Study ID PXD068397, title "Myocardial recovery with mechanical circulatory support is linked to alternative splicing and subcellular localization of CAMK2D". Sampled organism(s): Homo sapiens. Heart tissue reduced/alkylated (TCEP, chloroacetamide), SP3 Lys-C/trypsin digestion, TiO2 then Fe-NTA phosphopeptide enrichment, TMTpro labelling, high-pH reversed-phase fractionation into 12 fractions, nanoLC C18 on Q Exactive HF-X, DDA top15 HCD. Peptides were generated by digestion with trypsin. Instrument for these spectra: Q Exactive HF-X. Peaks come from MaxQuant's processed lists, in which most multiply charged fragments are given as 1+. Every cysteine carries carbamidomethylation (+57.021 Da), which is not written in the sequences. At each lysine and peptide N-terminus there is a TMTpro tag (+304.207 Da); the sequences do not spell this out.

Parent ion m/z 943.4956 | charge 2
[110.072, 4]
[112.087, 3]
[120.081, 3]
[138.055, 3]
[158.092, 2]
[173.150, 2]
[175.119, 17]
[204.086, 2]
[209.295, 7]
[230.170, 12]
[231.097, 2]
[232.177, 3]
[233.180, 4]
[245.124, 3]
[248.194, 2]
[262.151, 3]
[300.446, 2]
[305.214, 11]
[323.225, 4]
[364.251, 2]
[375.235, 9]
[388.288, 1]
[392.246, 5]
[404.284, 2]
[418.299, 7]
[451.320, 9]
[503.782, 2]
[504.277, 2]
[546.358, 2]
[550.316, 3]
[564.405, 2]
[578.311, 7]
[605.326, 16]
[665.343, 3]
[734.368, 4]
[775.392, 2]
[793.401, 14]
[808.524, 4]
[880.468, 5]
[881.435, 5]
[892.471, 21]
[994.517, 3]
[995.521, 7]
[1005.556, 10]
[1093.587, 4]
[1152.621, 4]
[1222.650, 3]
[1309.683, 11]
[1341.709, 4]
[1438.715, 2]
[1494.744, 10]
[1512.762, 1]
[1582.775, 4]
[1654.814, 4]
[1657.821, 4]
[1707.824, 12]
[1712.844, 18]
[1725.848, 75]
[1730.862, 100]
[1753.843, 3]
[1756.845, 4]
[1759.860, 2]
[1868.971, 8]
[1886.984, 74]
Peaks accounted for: 175.119 [y1 +R]; 262.151 [y2 +S]; 375.235 [y3 +I]; 504.277 [y4 +E]; 605.326 [y5 +T]; 734.368 [y6 +E]; 881.435 [y7 +F]; 994.517 [y8 +L]; 1093.587 [y9 +V]; 1494.744 [y13]; 392.246 [b1 +S]; 578.311 [b3 +GE]; 665.343 [b4 +S]; 793.401 [b5 +Q]; 892.471 [b6 +V]; 1005.556 [b7 +L]; 1152.621 [b8 +F]; 158.092 [y1-17]; 245.124 [y2-17]; 775.392 [b5-18]; 364.251 [a1]; 550.316 [a3]; 112.087 [immonium R-17]; 120.081 [immonium F]; 305.214 [whole tag]
Shortlist:
1. SGESQVLFETEISR (prob. 99%)
PTMs: only the fixed ones | Theoretical neutral mass: 1884.9754 Da | Error: +0.7 ppm | Bonds covered: 12 of 13 | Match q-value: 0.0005 | Protein match: Heat shock 70 kDa protein 13 (HSPA13, P48723) | Location: 354-367 | Stretches of unproven order: G2-E3